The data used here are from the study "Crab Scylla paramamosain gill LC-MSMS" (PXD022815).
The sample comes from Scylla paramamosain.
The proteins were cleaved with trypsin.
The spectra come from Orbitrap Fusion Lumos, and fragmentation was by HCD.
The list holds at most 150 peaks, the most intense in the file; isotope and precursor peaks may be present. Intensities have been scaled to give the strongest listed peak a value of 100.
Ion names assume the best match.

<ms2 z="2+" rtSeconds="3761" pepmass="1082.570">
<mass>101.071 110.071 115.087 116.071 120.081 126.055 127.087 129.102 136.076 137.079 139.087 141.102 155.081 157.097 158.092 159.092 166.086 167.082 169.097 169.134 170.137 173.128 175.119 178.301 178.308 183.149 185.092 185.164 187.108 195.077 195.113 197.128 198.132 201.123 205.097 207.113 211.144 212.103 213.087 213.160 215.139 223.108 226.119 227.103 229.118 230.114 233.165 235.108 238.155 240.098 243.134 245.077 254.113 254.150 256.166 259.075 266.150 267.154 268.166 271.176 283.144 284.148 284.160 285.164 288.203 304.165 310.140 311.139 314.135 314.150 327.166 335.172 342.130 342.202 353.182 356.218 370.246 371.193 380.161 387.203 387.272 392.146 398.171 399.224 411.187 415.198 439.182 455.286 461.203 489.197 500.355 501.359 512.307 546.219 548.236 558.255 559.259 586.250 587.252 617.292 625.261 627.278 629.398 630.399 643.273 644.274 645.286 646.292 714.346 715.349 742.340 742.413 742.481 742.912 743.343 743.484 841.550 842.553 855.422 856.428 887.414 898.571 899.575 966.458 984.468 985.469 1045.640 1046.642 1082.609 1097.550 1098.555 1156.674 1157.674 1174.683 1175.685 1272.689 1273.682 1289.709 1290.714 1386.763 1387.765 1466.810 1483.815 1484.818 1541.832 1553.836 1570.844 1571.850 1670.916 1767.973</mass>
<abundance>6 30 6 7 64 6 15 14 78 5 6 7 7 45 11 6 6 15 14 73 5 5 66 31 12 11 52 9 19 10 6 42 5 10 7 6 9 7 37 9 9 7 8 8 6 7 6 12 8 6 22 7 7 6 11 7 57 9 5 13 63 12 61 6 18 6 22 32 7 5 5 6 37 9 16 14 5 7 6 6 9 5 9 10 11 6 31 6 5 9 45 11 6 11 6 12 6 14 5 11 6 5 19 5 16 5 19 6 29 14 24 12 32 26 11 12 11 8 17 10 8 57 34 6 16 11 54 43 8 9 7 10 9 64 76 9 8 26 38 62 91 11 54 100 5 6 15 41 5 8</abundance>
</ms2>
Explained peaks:
* 175.119 = y1
* 288.203 = y2
* 387.272 = y3
* 500.355 = y4
* 629.398 = y5
* 742.481 = y6
* 841.550 = y7
* 898.571 = y8
* 1045.640 = y9
* 1174.683 = y10
* 1289.709 = y11
* 1386.763 = y12
* 1483.815 = y13
* 742.413 = y13(2+)
* 1570.844 = y14
* 311.139 = b2
* 398.171 = b3
* 158.092 = y1-17
* 271.176 = y2-17
* 370.246 = y3-17
* 1156.674 = y10-18
* 1272.689 = y11-17
* 380.161 = b3-18
* 283.144 = a2
* 266.150 = SPV-18 internal
* 284.160 = SPV internal
* 304.165 = FGV internal
* 310.140 = PPD internal
* 342.130 = PDE internal
* 342.202 = VIE internal
* 356.218 = IEL internal
* 371.193 = SPVS internal
* 392.146 = DEF internal
* 399.224 = GVIE internal
* 439.182 = PPDE internal
* 455.286 = VIEL internal
* 489.197 = PDEF internal
* 546.219 = PDEFG internal
* 586.250 = PPDEF internal
* 643.273 = PPDEFG internal
* 645.286 = PDEFGV internal
* 120.081 = immonium F
* 136.076 = immonium Y
* 137.079 = immonium Y M+1
* 267.154 = SPV-18 internal M+1
* 284.148 = a2 M+1
* 285.164 = SPV internal M+1
* 501.359 = y4 M+1
* 587.252 = PPDEF internal M+1
* 630.399 = y5 M+1
* 644.274 = PPDEFG internal M+1
* 646.292 = PDEFGV internal M+1
* 743.484 = y6 M+1
* 842.553 = y7 M+1
* 899.575 = y8 M+1
* 1046.642 = y9 M+1
* 1157.674 = y10-18 M+1
* 1175.685 = y10 M+1
* 1273.682 = y11-17 M+1
* 1290.714 = y11 M+1
* 1387.765 = y12 M+1
Peptide call: YFSPVSPPDEFGVIELVLR
Match confidence: confident, 98%
Not ruled out: none
Molecular formula: C103H154N22O29 | Theoretical neutral mass: 2163.1252 Da | Share of listed intensity explained: 57% | Cleavages seen: 16 of 18 | Precursor neutral mass: 2163.125 Da